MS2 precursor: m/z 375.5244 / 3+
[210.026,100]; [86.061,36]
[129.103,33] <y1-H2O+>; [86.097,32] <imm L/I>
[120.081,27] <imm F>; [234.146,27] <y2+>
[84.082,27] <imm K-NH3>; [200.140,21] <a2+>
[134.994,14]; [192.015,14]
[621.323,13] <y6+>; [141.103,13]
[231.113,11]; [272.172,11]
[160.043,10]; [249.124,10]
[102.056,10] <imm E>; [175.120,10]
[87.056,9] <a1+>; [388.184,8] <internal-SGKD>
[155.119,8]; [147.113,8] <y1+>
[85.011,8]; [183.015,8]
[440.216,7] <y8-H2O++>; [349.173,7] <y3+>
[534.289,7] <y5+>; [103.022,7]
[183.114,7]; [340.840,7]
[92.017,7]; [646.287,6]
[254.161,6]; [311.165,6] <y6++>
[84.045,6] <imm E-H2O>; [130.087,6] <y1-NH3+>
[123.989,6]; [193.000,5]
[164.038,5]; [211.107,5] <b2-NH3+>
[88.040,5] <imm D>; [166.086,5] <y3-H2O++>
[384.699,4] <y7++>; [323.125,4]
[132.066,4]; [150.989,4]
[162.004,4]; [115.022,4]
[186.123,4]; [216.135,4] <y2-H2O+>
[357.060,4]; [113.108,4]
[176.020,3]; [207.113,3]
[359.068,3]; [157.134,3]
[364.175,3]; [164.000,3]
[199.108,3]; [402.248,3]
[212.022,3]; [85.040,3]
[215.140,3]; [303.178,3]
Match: NIEFSGKDSK (near certain, 99%)
PTMs: none | Error: +0.4 ppm | Backbone bonds with an ion: 6 of 9 | Neutral mass: 1123.551 Da

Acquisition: The peptides result from digestion with trypsin. Mass spectrometer: Q Exactive HF. Fragmentation method: HCD.